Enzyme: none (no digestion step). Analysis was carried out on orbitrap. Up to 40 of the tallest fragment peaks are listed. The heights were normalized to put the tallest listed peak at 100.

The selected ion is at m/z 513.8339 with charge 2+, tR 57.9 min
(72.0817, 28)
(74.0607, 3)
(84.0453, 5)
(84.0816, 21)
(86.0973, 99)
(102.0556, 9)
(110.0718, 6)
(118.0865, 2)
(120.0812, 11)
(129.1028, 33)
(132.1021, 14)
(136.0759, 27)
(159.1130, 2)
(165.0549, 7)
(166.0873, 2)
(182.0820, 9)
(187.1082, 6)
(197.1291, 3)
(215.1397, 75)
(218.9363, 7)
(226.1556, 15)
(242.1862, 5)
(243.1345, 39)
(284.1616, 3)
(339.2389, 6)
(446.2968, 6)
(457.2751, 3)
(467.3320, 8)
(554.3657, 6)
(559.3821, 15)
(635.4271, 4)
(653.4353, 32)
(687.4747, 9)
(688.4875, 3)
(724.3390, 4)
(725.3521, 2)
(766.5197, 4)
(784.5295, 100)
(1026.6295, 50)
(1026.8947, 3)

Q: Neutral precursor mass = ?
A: 1025.653 Da, the result of (m/z minus 1.00728) times 2.

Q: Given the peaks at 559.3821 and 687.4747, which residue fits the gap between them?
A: They sit 128.0926 apart, and that matches lysine (K) (residue mass 128.0950).

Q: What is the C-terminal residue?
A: L/I, that is, leucine or isoleucine.

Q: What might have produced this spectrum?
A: LEPKLKSVL
Posterior probability: 0.99

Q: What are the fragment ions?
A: 132.1021: y1; 446.2968: y4; 559.3821: y5; 687.4747: y6; 784.5295: y7; 243.1345: b2; 766.5197: y7-H2O; 215.1397: a2; 159.1130: int(SV-CO); 187.1082: int(SV); 226.1556: int(PK); 242.1862: int(KL); 339.2389: int(PKL); 467.3320: int(PKLK); 554.3657: int(PKLKS); 653.4353: int(PKLKSV); 72.0817: immonium V; 84.0453: immonium E-H2O; 84.0816: immonium K-NH3; 86.0973: immonium L/I; 102.0556: immonium E

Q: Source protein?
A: Ret finger protein-like 4A-like protein 1 (RFPL4AL1, F8VTS6), residues 77 to 85 (other genes whose proteins hold it: 1).